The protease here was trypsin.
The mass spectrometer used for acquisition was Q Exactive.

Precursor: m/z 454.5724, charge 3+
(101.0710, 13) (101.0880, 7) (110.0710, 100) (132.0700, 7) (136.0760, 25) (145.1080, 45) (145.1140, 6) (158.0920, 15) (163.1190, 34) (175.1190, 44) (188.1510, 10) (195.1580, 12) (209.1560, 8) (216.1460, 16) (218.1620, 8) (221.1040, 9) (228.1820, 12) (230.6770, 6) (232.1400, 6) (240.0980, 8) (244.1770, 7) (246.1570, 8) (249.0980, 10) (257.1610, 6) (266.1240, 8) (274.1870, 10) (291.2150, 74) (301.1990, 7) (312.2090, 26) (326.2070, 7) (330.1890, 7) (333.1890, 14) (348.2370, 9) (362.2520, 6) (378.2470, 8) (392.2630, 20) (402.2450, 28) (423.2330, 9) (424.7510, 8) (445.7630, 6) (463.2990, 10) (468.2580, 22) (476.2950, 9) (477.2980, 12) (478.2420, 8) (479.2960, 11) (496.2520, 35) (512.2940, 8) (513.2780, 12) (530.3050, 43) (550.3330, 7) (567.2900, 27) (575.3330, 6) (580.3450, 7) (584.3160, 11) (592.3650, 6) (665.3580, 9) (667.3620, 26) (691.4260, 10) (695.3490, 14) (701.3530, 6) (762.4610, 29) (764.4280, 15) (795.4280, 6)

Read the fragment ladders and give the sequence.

Since the precursor at m/z 454.5724 has charge 3+, its neutral mass is 1360.695 Da.

y-ion ladder, read starting at the C-terminus, from H2O plus a proton (19.018):
y1 175.1190: +156.1012 = R
y2 274.1870: +99.0680 = V
y3 402.2450: +128.0580 = Q
y4 530.3050: +128.0600 = Q
y5 667.3620: +137.0570 = H
y6 795.4280: +128.0660 = Q
Delta mass, final y ion to intact peptide (MH+): 566.27 = an unassigned stretch

b series, N-terminal residue first, counted from a proton (1.007):
b1 246.1570: +245.1497 = T with the terminal +144.10
b2 333.1890: +87.0320 = S
b3 496.2520: +163.0630 = Y
b4 567.2900: +71.0380 = A
b5 695.3490: +128.0590 = Q

Assigned peptide [iTRAQ4plex]-TSYAQHQQVR, theoretical mass 1360.697 Da.

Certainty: high, 99%
Fragment matches:
- imm Q, 101.0710
- imm H, 110.0710
- imm Y, 136.0760
- whole tag, 145.1080
- y1-NH3, 158.0920
- y1, 175.1190
- a1, 218.1620
- b1, 246.1570
- y2-NH3, 257.1610
- internal QH, 266.1240
- y2, 274.1870
- b2, 333.1890
- y3, 402.2450
- a3, 468.2580
- b3-H2O, 478.2420
- b3, 496.2520
- y4-H2O, 512.2940
- y4-NH3, 513.2780
- y4, 530.3050
- b4, 567.2900
- y5, 667.3620
- b5, 695.3490
- y6, 795.4280